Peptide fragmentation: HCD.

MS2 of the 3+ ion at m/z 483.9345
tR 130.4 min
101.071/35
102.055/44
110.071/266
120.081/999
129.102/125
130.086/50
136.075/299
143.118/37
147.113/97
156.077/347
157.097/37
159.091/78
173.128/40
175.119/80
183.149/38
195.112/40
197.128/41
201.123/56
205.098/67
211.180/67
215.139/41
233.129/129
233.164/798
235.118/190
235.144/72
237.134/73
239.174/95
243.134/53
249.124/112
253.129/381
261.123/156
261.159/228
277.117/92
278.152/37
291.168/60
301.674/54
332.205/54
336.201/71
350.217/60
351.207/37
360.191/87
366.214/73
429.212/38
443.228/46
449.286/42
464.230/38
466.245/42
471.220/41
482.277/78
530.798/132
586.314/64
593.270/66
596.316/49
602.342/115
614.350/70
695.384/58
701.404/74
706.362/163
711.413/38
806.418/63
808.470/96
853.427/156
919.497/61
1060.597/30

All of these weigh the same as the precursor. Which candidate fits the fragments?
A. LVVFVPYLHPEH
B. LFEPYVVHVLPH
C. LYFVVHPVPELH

Result: B, LFEPYVVHVLPH. The counts of b and y ions that match are 1 for A, 11 for B and 1 for C.

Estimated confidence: 99%
Ions assigned:
mz,ion
102.055,immonium E
110.071,immonium H
120.081,immonium F
136.075,immonium Y
156.077,y1
233.129,int PY-28
233.164,a2
235.118,y2-18
237.134,int VH
249.124,int FE-28
253.129,y2
261.123,int PY
261.159,b2
277.117,int FE
301.674,y5^2
336.201,int VVH
350.217,int HVL
351.207,y6^2
360.191,int PYV
366.214,y3
449.286,int VHVL
482.277,y8^2
530.798,y9^2
586.314,y10-18^2
596.316,int PYVVH
602.342,y5
695.384,int PYVVHV
701.404,y6
1060.597,y9